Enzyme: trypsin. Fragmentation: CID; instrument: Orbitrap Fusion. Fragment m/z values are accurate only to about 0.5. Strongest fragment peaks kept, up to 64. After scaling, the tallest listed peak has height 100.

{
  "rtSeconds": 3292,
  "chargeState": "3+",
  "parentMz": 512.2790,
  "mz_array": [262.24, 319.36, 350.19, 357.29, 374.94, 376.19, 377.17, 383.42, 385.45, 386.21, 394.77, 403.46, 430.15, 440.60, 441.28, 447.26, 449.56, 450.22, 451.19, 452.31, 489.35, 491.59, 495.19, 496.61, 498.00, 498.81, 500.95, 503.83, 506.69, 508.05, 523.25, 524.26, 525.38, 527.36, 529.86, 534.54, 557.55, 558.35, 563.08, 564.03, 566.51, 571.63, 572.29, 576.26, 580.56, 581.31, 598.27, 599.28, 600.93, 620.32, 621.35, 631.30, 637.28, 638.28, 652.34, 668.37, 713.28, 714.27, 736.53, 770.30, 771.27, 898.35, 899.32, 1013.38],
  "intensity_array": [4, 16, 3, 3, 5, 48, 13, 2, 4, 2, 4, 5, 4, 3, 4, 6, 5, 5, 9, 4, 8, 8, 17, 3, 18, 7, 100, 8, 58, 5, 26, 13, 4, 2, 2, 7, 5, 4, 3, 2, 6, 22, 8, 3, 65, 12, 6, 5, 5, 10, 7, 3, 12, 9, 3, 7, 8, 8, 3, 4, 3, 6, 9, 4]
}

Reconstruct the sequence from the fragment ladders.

Precursor (3+) at m/z 512.2790: neutral mass 1533.815 Da.

Here is the y series, read from the C-terminus and starting from water plus a proton (19.018):
y1 376.19: +357.17 = K(+229.16)
y2 523.25: +147.06 = F
y3 637.28: +114.03 = N
From the final y ion to the whole peptide (MH+): 897.54 = a gap, not read here

b fragments, read from the N-terminus, starting with one proton (1.007):
b ion 350.19: +349.18 = maybe W + Y; order not shown
b ion 451.19: +101.00 = T
b ion 598.27: +147.08 = F
b ion 713.28: +115.01 = D
b ion 770.30: +57.02 = G
b ion 898.35: +128.05 = Q
MH+ less water exceeds the last b ion by 618.46, corresponding to a gap, not read here

The steps fix {349.18}TFDGQNFK[TMT6plex], where a mass stands for residues that they leave open.

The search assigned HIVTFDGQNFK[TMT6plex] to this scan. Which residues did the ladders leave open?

HIV weighs 349.211, for the gap of 349.18.
Its calculated mass is 1533.814 Da, and the precursor gives 1533.815.

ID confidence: 99%
Identified fragments:
| m/z | ion |
|---|---|
| 376.19 | y_1 |
| 523.25 | y_2 |
| 637.28 | y_3 |
| 319.36 | y_3 2+ |
| 350.19 | b_3 |
| 451.19 | b_4 |
| 598.27 | b_5 |
| 713.28 | b_6 |
| 357.29 | b_6 2+ |
| 770.30 | b_7 |
| 898.35 | b_8 |
| 506.69 | b_9 2+ |
| 580.56 | b_10 2+ |
| 620.32 | y_3-NH3 |
| 498.00 | b_9-H2O 2+ or b_9-NH3 2+ |
| 571.63 | b_10-H2O 2+ or b_10-NH3 2+ |
| 377.17 | y_1 isotope |